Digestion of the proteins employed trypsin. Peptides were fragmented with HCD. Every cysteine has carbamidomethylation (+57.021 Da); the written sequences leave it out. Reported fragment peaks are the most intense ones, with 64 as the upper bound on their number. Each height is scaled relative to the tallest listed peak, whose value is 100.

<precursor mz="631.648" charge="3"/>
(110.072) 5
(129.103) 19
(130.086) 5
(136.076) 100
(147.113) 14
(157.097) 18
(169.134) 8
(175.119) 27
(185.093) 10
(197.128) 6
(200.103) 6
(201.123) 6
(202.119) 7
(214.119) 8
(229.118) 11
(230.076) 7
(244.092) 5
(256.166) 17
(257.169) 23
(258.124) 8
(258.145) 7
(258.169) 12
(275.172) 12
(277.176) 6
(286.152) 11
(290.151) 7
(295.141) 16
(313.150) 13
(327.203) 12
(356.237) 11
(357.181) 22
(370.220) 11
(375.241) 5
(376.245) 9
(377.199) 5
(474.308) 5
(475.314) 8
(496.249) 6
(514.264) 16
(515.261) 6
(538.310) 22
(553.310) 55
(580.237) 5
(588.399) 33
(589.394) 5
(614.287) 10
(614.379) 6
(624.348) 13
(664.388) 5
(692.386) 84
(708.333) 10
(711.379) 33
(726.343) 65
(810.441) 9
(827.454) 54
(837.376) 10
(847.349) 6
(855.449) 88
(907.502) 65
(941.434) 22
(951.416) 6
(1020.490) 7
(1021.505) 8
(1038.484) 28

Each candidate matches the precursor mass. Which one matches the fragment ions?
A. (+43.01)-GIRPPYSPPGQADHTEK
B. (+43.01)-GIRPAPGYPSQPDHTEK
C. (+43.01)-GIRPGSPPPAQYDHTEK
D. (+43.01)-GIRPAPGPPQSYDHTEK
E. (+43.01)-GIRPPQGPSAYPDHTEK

B, peptide (+43.01)-GIRPAPGYPSQPDHTEK.

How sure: 0.99
Fragment matches: y1 (147.113), y3 (377.199), y4 (514.264), y6 (726.343), y8 (941.434), y9 (1038.484), b2 (214.119), b3 (370.220), b5 (538.310), b7 (692.386), b8 (855.449), y1-H2O (129.103), y1-NH3 (130.086), y2-H2O (258.145), y4-H2O (496.249), y6-H2O (708.333), y7-NH3 (837.376), a7 (664.388), a8 (827.454), int. PS-CO (157.097), int. PS (185.093), int. PSQ-H2O (295.141), int. PSQ (313.150), int. PDHTE (580.237), imm. H (110.072), imm. Y (136.076)